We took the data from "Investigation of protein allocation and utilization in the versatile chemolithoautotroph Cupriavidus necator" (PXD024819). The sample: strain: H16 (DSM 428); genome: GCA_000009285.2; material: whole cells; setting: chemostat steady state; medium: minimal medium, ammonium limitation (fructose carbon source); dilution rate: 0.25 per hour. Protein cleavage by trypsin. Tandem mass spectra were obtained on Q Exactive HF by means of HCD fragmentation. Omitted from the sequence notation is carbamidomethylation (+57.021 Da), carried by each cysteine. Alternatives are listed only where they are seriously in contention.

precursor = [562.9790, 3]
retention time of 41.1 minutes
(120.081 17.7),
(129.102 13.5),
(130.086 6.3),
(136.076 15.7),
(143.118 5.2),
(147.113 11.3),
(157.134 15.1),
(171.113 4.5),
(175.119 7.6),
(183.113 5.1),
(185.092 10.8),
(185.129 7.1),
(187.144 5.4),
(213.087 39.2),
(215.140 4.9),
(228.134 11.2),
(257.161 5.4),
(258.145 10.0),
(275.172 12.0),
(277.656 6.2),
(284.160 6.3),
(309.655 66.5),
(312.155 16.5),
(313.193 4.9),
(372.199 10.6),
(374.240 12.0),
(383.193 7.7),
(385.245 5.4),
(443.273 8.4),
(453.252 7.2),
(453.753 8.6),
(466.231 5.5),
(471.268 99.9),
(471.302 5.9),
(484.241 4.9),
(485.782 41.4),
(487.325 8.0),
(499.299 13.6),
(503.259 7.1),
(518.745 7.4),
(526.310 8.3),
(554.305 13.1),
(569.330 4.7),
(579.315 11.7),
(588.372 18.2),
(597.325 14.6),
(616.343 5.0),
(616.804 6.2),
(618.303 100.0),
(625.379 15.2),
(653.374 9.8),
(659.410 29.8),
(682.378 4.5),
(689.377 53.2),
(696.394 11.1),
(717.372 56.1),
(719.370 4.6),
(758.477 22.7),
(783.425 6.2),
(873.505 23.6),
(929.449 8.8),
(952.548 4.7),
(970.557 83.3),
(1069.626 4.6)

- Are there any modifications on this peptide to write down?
  Yes, modified as follows: oxidation on M6.

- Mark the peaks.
  129.102 y1-H2O
130.086 y1-NH3
143.118 internal VA-CO
147.113 y1
171.113 internal VA
185.092 internal PD-CO
187.144 internal TL-CO
213.087 internal PD
215.140 internal TL
228.134 internal VQ
257.161 y2-H2O
258.145 y2-NH3
275.172 y2
309.655 b6++
312.155 internal VPD
372.199 b4
374.240 y3
383.193 internal PDVA
385.245 internal VATL
443.273 a5
453.252 b5-H2O
471.268 b5
484.241 internal PDVAT
485.782 y9++
487.325 y4
526.310 y10-H2O++
554.305 b6-CH4SO
588.372 y5
597.325 internal PDVATL
618.303 b6
653.374 b7-CH4SO
659.410 y6
689.377 a7
717.372 b7
758.477 y7
873.505 y8
929.449 b9
952.548 y9-H2O
970.557 y9
1069.626 y10

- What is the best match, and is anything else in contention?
  * RSAGVM[Oxidation]VPDVATLVQK (confidence 99%)

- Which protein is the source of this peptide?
  Electron transfer flavoprotein subunit beta (fixA, Q0KDG0), residues 226 to 241.

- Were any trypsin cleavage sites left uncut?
  1, on the C-terminal side of R1.

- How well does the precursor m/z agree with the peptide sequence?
  m/z (calc) = 562.9784; error = +1.0 ppm.